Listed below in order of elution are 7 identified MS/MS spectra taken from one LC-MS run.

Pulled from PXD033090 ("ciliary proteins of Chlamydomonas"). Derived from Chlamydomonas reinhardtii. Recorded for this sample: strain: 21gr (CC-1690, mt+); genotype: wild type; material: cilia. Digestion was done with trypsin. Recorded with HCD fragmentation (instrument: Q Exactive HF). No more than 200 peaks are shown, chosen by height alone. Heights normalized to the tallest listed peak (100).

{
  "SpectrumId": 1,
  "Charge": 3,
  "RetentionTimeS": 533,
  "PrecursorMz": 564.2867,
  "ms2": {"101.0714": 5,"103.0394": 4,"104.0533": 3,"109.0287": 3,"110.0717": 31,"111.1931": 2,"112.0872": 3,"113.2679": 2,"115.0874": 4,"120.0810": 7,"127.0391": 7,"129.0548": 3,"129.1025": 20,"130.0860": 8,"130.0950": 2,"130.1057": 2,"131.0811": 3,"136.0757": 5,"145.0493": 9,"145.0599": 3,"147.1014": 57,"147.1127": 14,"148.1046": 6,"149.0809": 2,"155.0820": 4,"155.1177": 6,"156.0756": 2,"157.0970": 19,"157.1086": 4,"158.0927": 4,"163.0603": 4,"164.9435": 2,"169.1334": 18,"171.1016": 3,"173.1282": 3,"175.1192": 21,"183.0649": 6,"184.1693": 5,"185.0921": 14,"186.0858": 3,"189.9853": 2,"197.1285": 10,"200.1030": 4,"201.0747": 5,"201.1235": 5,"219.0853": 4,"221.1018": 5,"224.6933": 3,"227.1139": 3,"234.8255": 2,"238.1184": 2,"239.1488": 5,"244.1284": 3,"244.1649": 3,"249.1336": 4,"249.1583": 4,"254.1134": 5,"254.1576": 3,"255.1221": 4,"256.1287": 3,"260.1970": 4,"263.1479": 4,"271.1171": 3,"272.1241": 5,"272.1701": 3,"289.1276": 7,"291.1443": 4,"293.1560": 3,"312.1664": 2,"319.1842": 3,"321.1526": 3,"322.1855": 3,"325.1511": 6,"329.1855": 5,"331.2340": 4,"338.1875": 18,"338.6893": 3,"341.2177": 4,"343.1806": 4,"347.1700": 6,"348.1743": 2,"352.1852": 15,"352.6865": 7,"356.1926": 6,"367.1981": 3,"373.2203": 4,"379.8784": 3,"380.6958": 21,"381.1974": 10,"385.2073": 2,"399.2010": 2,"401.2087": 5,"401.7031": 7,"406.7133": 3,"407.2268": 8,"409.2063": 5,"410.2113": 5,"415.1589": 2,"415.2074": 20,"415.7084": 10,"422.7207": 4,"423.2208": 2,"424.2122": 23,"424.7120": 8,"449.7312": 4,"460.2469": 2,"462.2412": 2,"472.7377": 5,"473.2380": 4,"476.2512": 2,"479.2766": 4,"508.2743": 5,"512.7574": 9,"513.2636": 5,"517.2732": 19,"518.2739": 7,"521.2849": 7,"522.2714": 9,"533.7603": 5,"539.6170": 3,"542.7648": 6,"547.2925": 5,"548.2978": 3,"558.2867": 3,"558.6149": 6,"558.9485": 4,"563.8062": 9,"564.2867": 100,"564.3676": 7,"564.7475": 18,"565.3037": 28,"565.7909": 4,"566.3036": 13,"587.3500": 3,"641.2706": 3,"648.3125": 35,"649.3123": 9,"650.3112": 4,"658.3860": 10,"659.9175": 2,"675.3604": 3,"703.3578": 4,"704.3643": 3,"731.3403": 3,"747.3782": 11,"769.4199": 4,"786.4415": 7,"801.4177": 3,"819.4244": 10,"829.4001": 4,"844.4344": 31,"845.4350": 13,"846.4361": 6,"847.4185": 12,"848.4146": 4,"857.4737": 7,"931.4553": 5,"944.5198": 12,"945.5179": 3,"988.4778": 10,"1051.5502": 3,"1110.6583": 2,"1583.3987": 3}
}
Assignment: RPGPASHGSPVMGSPTR (0.99)
What each peak is: 175.1192 (y_1+); 373.2203 (y_3+); 460.2469 (y_4+); 517.2732 (y_5+); 648.3125 (y_6+); 747.3782 (y_7+); 844.4344 (y_8+); 422.7207 (y_8++); 931.4553 (y_9+); 988.4778 (y_10+); 254.1576 (b_2+); 479.2766 (b_5+); 703.3578 (b_7+); 352.1852 (b_7++); 380.6958 (b_8++); 847.4185 (b_9+); 424.2122 (b_9++); 472.7377 (b_10++); 522.2714 (b_11++); 157.1086 (y_1-H2O+); 158.0927 (y_1-NH3+); 356.1926 (y_3-NH3+); 462.2412 (b_5-NH3+); 343.1806 (b_7-H2O++); 829.4001 (b_9-H2O+); 415.2074 (b_9-H2O++); 819.4244 (a_9+); 558.2867 (p-H2O+++); 558.6149 (p-NH3+++); 564.2867 (p+++); 238.1184 (internal-PAS-H2O); 256.1287 (internal-PAS); 104.0533 (M immonium); 110.0717 (H immonium); 112.0872 (R-NH3 immonium); 352.6865 (b_7++ 13C); 381.1974 (b_8++ 13C); 415.7084 (b_9-H2O++ 13C); 423.2208 (y_8++ 13C); 424.7120 (b_9++ 13C); 473.2380 (b_10++ 13C); 518.2739 (y_5+ 13C); 558.9485 (p-NH3+++ 13C); 649.3123 (y_6+ 13C); 650.3112 (y_6+ 13C2); 704.3643 (b_7+ 13C); 845.4350 (y_8+ 13C); 846.4361 (y_8+ 13C2); 848.4146 (b_9+ 13C)
Apparently also in the isolation window: SPSAQAQQAIK (2+), giving 147.1127 (y_1+); 185.0921 (b_2+); 260.1970 (y_2+); 272.1241 (b_3+); 331.2340 (y_3+); 587.3500 (y_5+); 658.3860 (y_6+); 786.4415 (y_7+); 944.5198 (y_9+)

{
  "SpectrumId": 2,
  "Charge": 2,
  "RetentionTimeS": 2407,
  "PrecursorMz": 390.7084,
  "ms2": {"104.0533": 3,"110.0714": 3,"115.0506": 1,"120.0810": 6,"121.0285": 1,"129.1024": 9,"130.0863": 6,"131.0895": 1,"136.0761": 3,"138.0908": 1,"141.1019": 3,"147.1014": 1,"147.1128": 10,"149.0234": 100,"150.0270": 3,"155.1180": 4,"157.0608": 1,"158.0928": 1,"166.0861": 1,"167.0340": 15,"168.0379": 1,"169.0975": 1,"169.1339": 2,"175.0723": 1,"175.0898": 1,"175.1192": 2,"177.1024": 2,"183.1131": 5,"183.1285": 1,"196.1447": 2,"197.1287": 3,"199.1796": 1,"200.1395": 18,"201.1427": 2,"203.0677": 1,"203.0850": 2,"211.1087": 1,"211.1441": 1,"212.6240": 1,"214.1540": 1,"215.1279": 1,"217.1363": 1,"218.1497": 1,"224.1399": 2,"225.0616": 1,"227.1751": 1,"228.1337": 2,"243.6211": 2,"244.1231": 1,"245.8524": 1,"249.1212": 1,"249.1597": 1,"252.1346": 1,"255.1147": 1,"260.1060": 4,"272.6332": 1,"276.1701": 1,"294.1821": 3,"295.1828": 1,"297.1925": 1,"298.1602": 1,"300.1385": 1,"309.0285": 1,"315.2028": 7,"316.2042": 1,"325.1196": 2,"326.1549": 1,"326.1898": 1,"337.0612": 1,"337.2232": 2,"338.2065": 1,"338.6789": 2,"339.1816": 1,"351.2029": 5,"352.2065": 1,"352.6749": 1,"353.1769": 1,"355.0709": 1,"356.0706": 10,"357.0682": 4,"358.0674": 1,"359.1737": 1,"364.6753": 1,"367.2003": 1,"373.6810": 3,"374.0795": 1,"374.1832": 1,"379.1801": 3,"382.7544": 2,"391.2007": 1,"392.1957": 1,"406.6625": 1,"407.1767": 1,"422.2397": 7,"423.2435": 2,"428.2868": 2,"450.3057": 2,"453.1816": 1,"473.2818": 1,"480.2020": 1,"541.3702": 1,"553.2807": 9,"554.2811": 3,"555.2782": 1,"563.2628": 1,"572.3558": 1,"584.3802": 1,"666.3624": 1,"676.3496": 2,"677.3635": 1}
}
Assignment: NLMAGFK (0.99)
What each peak is: 147.1128 (y_1+); 294.1821 (y_2+); 351.2029 (y_3+); 422.2397 (y_4+); 553.2807 (y_5+); 666.3624 (y_6+); 228.1337 (b_2+); 359.1737 (b_3+); 129.1024 (y_1-H2O+); 130.0863 (y_1-NH3+); 276.1701 (y_2-H2O+); 211.1087 (b_2-NH3+); 200.1395 (a_2+); 260.1060 (internal-MAG); 407.1767 (internal-MAGF); 104.0533 (M immonium); 120.0810 (F immonium); 131.0895 (y_1-NH3+ 13C); 201.1427 (a_2+ 13C); 295.1828 (y_2+ 13C); 352.2065 (y_3+ 13C); 423.2435 (y_4+ 13C); 554.2811 (y_5+ 13C)

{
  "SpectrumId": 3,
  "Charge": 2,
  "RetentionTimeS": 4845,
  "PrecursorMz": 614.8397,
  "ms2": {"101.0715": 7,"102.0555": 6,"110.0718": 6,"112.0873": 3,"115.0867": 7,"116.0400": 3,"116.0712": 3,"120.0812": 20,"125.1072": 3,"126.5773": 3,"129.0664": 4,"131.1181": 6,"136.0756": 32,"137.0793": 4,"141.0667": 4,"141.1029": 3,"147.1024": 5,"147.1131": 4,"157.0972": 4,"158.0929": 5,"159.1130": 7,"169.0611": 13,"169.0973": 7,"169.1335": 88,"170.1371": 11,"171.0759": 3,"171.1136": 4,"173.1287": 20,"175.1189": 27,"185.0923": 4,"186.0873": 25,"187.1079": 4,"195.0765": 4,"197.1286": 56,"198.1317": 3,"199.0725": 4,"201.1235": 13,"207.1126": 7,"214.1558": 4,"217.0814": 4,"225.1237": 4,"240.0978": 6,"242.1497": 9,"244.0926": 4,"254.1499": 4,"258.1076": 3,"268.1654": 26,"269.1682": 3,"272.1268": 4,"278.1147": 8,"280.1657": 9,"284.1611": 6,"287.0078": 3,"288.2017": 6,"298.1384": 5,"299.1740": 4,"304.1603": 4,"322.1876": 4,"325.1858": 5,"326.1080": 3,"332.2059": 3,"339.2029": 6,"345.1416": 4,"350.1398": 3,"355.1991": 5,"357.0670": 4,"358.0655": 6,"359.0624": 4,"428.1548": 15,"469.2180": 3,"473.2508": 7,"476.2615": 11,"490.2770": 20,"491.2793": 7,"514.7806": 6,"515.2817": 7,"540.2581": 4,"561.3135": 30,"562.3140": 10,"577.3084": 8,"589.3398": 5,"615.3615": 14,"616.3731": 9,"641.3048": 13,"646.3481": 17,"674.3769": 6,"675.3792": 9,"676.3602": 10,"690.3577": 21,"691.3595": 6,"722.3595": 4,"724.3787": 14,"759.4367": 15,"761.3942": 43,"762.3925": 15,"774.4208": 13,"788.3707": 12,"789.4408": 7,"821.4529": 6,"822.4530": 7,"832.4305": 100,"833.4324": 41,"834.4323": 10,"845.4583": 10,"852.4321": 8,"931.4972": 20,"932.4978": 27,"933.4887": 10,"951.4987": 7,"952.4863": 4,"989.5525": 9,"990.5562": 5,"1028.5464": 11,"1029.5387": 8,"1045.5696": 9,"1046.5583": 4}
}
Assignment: LSPVAAEAPAFR (0.99)
What each peak is: 175.1189 (y_1+); 322.1876 (y_2+); 490.2770 (y_4+); 561.3135 (y_5+); 690.3577 (y_6+); 761.3942 (y_7+); 832.4305 (y_8+); 931.4972 (y_9+); 1028.5464 (y_10+); 514.7806 (y_10++); 201.1235 (b_2+); 158.0929 (y_1-NH3+); 473.2508 (y_4-NH3+); 280.1657 (b_3-H2O+); 173.1287 (a_2+); 242.1497 (internal-VAA); 268.1654 (internal-PVA); 284.1611 (internal-SPV); 298.1384 (internal-EAP); 339.2029 (internal-PVAA); 355.1991 (internal-SPVA); 102.0555 (E immonium); 112.0873 (R-NH3 immonium); 120.0812 (F immonium); 269.1682 (internal-PVA 13C); 491.2793 (y_4+ 13C); 515.2817 (y_10++ 13C); 562.3140 (y_5+ 13C); 691.3595 (y_6+ 13C); 762.3925 (y_7+ 13C); 833.4324 (y_8+ 13C); 834.4323 (y_8+ 13C2)

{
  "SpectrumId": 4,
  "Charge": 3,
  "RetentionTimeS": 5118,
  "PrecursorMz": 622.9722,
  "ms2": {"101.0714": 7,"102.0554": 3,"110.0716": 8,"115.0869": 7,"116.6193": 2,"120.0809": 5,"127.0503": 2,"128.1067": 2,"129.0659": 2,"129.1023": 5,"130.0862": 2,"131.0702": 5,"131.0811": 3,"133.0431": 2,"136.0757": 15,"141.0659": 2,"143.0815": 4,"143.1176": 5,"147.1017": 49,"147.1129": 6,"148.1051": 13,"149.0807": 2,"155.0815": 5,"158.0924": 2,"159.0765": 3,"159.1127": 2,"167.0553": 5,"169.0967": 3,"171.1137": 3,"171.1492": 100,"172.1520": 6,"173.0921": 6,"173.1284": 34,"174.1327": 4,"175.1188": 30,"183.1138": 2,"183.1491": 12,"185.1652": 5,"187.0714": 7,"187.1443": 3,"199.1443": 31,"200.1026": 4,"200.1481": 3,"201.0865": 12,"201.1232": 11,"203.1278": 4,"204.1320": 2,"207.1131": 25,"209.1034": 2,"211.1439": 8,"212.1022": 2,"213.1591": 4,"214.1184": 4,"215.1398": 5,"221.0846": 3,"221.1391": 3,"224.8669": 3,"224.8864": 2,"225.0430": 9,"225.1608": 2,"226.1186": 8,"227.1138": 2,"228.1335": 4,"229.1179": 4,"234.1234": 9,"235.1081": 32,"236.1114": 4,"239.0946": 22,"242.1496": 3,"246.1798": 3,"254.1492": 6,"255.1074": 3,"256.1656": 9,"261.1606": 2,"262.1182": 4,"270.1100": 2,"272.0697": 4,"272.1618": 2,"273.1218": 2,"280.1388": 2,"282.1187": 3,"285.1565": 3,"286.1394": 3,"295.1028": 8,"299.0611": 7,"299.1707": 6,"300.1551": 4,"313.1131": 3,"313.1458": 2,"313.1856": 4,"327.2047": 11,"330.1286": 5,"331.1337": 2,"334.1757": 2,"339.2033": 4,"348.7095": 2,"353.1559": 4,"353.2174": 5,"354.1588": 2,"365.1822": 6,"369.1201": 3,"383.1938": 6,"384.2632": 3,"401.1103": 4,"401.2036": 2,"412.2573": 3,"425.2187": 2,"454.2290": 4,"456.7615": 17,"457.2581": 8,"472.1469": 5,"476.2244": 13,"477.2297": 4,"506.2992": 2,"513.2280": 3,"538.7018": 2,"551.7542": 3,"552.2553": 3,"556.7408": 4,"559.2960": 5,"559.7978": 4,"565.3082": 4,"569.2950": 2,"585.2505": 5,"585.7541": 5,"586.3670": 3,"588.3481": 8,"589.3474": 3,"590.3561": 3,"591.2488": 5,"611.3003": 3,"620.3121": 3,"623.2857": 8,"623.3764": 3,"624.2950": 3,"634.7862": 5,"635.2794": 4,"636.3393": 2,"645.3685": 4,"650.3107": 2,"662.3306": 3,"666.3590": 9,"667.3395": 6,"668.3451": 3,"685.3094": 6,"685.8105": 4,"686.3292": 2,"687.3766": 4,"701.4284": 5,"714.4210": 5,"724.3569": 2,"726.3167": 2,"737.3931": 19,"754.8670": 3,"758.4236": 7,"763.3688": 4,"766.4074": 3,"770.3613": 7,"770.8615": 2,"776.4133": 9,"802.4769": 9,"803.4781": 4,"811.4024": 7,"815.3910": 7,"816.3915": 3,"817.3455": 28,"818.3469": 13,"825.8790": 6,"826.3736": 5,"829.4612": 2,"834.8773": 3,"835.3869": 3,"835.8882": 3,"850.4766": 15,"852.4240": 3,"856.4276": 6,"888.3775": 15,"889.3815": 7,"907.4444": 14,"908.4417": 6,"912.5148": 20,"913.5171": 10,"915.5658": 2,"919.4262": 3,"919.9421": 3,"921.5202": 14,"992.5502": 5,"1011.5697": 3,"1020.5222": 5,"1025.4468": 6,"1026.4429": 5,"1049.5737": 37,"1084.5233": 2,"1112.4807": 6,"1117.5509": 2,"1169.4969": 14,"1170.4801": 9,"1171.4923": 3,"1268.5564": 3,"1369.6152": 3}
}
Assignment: VVEGLTVGSHAPEDWDR (0.99)
What each peak is: 175.1188 (y_1+); 476.2244 (y_3+); 591.2488 (y_4+); 817.3455 (y_6+); 888.3775 (y_7+); 1025.4468 (y_8+); 513.2280 (y_8++); 1112.4807 (y_9+); 556.7408 (y_9++); 1169.4969 (y_10+); 585.2505 (y_10++); 1268.5564 (y_11+); 634.7862 (y_11++); 1369.6152 (y_12+); 685.3094 (y_12++); 770.3613 (y_14++); 834.8773 (y_15++); 199.1443 (b_2+); 158.0924 (y_1-NH3+); 273.1218 (y_2-NH3+); 825.8790 (y_15-H2O++); 565.3082 (b_12-H2O++); 171.1492 (a_2+); 254.1492 (internal-GLT-H2O); 272.1618 (internal-GLT); 282.1187 (internal-GSH); 286.1394 (internal-VEG); 300.1551 (internal-EGL); 353.1559 (internal-GSHA); 401.2036 (internal-EGLT); 102.0554 (E immonium); 110.0716 (H immonium); 172.1520 (a_2+ 13C); 200.1481 (b_2+ 13C); 354.1588 (internal-GSHA 13C); 477.2297 (y_3+ 13C); 585.7541 (y_10++ 13C); 685.8105 (y_12++ 13C); 770.8615 (y_14++ 13C); 818.3469 (y_6+ 13C); 826.3736 (y_15-H2O++ 13C); 889.3815 (y_7+ 13C); 1026.4429 (y_8+ 13C)

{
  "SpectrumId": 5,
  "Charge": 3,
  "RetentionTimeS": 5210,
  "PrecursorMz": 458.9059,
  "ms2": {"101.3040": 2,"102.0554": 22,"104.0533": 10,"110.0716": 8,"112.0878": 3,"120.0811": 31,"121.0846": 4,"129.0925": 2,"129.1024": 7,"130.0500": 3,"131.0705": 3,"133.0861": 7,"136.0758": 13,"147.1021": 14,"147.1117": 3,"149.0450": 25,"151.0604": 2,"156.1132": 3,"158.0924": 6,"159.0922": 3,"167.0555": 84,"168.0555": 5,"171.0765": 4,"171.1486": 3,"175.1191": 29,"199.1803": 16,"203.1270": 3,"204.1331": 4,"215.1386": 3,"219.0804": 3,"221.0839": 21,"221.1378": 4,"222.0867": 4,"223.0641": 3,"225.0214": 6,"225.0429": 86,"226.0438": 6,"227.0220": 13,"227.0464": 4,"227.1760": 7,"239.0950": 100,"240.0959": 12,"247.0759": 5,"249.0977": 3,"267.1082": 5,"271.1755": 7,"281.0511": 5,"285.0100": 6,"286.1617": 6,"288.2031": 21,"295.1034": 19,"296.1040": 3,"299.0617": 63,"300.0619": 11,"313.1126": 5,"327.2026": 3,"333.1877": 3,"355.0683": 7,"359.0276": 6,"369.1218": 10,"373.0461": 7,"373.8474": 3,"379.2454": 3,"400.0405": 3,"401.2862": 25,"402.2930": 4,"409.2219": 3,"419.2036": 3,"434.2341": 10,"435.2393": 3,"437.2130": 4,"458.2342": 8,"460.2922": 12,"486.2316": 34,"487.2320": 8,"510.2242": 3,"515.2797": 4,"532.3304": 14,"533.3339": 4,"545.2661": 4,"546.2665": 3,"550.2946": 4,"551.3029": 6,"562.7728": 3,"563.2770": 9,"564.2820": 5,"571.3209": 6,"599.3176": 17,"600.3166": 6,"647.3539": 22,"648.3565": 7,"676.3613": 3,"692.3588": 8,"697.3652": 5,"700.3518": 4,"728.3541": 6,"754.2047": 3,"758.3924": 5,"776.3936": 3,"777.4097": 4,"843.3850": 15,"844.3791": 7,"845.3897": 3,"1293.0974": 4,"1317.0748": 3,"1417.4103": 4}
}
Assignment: AREELEDMILR (0.99)
What each peak is: 175.1191 (y_1+); 288.2031 (y_2+); 401.2862 (y_3+); 532.3304 (y_4+); 647.3539 (y_5+); 776.3936 (y_6+); 486.2316 (b_4+); 599.3176 (b_5+); 728.3541 (b_6+); 843.3850 (b_7+); 158.0924 (y_1-NH3+); 271.1755 (y_2-NH3+); 758.3924 (y_6-H2O+); 458.2342 (a_4+); 571.3209 (a_5+); 102.0554 (E immonium); 104.0533 (M immonium); 112.0878 (R-NH3 immonium); 402.2930 (y_3+ 13C); 487.2320 (b_4+ 13C); 533.3339 (y_4+ 13C); 600.3166 (b_5+ 13C); 648.3565 (y_5+ 13C)
Apparently also in the isolation window: EHGLIFLETSAR (3+), giving 267.1082 (b_2+); 333.1877 (y_3+); 434.2341 (y_4+); 437.2130 (b_4+); 550.2946 (b_5+); 563.2770 (y_5+); 676.3613 (y_6+); 697.3652 (b_6+)

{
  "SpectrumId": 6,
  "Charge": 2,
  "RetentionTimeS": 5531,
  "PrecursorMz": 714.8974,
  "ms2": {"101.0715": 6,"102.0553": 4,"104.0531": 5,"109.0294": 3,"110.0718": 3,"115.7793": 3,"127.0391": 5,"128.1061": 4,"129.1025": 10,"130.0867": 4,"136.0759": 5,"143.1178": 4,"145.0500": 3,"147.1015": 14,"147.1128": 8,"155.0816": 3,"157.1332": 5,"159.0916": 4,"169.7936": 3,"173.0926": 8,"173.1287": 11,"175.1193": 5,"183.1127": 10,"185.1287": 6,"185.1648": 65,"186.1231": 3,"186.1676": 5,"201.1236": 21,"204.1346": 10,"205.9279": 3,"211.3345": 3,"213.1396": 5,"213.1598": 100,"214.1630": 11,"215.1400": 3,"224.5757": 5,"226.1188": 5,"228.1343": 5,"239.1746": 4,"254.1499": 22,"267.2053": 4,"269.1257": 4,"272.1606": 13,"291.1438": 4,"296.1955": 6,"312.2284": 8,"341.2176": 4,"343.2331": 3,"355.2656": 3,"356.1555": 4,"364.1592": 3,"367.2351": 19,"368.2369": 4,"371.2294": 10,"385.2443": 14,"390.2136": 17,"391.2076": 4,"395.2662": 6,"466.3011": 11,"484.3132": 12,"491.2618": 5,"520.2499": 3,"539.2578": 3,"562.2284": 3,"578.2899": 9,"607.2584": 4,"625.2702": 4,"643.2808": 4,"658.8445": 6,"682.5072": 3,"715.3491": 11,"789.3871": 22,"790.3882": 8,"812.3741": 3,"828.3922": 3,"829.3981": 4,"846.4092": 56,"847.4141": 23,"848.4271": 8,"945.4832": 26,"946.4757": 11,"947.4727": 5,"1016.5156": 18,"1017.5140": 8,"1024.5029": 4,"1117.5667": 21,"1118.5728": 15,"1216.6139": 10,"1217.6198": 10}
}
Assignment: VLVTAVGPNSTWGK (0.99)
What each peak is: 147.1128 (y_1+); 204.1346 (y_2+); 390.2136 (y_3+); 491.2618 (y_4+); 578.2899 (y_5+); 789.3871 (y_7+); 846.4092 (y_8+); 945.4832 (y_9+); 1016.5156 (y_10+); 1117.5667 (y_11+); 213.1598 (b_2+); 312.2284 (b_3+); 484.3132 (b_5+); 129.1025 (y_1-H2O+); 130.0867 (y_1-NH3+); 186.1231 (y_2-H2O+); 828.3922 (y_8-H2O+); 395.2662 (b_4-H2O+); 466.3011 (b_5-H2O+); 185.1648 (a_2+); 155.0816 (internal-GP); 173.0926 (internal-TA); 173.1287 (internal-VT-CO); 183.1127 (internal-VT-H2O); 201.1236 (internal-VT); 228.1343 (internal-AVG); 254.1499 (internal-VGP); 269.1257 (internal-GPN); 272.1606 (internal-VTA); 356.1555 (internal-GPNS); 371.2294 (internal-VTAV); 385.2443 (internal-LVTA); 643.2808 (internal-PNSTWG); 159.0916 (W immonium); 186.1676 (a_2+ 13C); 214.1630 (b_2+ 13C); 790.3882 (y_7+ 13C); 847.4141 (y_8+ 13C); 1017.5140 (y_10+ 13C); 1118.5728 (y_11+ 13C)

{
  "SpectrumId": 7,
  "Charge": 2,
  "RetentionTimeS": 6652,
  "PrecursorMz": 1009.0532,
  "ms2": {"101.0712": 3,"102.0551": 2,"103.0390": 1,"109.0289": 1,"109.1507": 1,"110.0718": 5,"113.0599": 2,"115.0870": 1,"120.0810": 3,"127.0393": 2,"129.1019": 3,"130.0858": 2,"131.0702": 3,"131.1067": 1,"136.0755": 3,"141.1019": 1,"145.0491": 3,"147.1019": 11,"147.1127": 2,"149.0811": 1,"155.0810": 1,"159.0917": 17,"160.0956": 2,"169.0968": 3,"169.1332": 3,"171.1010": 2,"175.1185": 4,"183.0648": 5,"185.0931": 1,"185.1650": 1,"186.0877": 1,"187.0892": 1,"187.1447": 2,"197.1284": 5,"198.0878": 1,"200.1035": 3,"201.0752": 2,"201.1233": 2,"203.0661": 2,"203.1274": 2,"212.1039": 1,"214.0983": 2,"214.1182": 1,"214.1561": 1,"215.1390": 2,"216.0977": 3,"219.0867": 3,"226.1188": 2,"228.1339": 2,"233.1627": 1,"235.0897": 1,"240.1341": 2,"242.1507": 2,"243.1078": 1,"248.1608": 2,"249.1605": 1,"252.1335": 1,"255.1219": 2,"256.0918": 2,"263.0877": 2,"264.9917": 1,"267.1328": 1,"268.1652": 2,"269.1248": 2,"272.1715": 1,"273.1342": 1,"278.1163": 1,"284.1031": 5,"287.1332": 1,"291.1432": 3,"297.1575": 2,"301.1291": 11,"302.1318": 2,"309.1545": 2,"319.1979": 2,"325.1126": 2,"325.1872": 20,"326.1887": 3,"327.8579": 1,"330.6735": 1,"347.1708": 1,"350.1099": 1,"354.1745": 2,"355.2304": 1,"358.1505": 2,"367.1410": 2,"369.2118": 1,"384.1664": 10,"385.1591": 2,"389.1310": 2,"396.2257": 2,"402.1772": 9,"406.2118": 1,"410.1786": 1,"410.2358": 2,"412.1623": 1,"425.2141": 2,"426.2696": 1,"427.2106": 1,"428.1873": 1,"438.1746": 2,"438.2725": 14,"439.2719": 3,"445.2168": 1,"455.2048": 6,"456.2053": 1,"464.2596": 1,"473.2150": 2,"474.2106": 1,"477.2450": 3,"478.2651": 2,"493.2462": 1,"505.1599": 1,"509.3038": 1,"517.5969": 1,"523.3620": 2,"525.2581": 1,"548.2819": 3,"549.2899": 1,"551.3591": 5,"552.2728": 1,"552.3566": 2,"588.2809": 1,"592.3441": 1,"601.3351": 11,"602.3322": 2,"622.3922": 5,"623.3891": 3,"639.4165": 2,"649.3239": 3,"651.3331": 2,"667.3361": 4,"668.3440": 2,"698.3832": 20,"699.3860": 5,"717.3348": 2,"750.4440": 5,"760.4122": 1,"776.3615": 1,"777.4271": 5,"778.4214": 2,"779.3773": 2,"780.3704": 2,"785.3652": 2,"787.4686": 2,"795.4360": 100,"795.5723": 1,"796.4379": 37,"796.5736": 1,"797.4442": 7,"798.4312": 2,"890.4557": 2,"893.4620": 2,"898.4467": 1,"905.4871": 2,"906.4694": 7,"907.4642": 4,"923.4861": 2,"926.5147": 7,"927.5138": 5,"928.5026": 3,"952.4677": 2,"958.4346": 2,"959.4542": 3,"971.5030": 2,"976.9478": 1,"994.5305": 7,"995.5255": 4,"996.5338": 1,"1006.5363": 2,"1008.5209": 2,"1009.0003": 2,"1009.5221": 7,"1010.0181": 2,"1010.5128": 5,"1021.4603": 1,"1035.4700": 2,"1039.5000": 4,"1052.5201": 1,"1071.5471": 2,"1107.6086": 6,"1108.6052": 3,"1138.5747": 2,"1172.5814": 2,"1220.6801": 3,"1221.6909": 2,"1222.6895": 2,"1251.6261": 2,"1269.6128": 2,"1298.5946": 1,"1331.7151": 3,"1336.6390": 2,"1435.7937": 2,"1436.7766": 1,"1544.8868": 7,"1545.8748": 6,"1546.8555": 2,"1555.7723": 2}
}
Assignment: WNTAPVQLIAQPPPGGAATK (0.99)
What each peak is: 147.1127 (y_1+); 248.1608 (y_2+); 319.1979 (y_3+); 601.3351 (y_7+); 698.3832 (y_8+); 795.4360 (y_9+); 923.4861 (y_10+); 994.5305 (y_11+); 1107.6086 (y_12+); 1544.8868 (y_16+); 301.1291 (b_2+); 402.1772 (b_3+); 473.2150 (b_4+); 129.1019 (y_1-H2O+); 130.0858 (y_1-NH3+); 777.4271 (y_9-H2O+); 905.4871 (y_10-H2O+); 906.4694 (y_10-NH3+); 284.1031 (b_2-NH3+); 384.1664 (b_3-H2O+); 455.2048 (b_4-H2O+); 779.3773 (b_7-H2O+); 780.3704 (b_7-NH3+); 1006.5363 (b_9-NH3+); 273.1342 (a_2+); 445.2168 (a_4+); 141.1019 (internal-AP-CO); 155.0810 (internal-PG); 169.0968 (internal-AP); 169.1332 (internal-PV-CO); 186.0877 (internal-GGA); 197.1284 (internal-PV); 198.0878 (internal-NT-H2O); 200.1035 (internal-AQ); 212.1039 (internal-PGG); 214.1561 (internal-QL-CO); 216.0977 (internal-NT); 226.1188 (internal-QP); 228.1339 (internal-VQ); 242.1507 (internal-QL); 252.1335 (internal-PPG); 268.1652 (internal-APV); 269.1248 (internal-NTA-H2O); 287.1332 (internal-NTA); 297.1575 (internal-AQP); 309.1545 (internal-PPGG); 325.1872 (internal-PVQ); 354.1745 (internal-PGGAA); 369.2118 (internal-TAPV); 396.2257 (internal-APVQ); 426.2696 (internal-QLIA); 438.2725 (internal-PVQL); 477.2450 (internal-PPPGGA); 622.3922 (internal-PVQLIA); 101.0712 (Q immonium); 159.0917 (W immonium); 160.0956 (W immonium 13C); 302.1318 (b_2+ 13C); 326.1887 (internal-PVQ 13C); 439.2719 (internal-PVQL 13C); 456.2053 (b_4-H2O+ 13C); 699.3860 (y_8+ 13C); 796.4379 (y_9+ 13C); 797.4442 (y_9+ 13C2); 995.5255 (y_11+ 13C); 996.5338 (y_11+ 13C2); 1108.6052 (y_12+ 13C)